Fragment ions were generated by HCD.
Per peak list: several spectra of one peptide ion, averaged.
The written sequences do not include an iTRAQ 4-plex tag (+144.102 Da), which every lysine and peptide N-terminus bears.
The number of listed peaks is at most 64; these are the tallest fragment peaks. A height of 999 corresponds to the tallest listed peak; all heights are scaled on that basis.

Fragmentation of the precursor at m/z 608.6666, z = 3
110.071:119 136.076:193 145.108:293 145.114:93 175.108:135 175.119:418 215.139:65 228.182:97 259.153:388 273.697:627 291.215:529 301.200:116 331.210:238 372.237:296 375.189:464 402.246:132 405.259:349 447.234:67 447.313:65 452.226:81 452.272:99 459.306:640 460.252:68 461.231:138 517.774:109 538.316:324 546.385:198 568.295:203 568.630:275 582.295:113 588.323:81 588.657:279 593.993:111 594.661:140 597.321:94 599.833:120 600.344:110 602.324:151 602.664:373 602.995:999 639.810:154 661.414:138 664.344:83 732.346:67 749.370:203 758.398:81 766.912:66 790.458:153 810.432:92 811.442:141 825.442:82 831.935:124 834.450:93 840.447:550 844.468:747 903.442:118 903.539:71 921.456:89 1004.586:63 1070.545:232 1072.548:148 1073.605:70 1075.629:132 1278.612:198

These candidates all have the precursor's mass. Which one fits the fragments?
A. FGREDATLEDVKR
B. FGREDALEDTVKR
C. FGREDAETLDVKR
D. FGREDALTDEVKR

Answer A: FGREDATLEDVKR. The matched b and y ions number 22 for A, 13 for B, 16 for C and 15 for D.

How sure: 0.99
Annotated peaks: 175.12 y1; 447.31 y2; 546.39 y3; 273.70 y3++; 661.41 y4; 331.21 y4++; 790.46 y5; 903.54 y6; 452.27 y6++; 1004.59 y7; 1075.63 y8; 538.32 y8++; 766.91 y12++; 749.37 b5; 375.19 b5++; 921.46 b7; 461.23 b7++; 517.77 b8++; 582.30 b9++; 1278.61 b10; 639.81 b10++; 825.44 b12++; 758.40 y12-NH3++; 732.35 b5-NH3; 903.44 b7-H2O; 452.23 b7-H2O++; 602.66 precursor-H2O+++; 603.00 precursor-NH3+++; 215.14 TL internal; 145.11 intact tag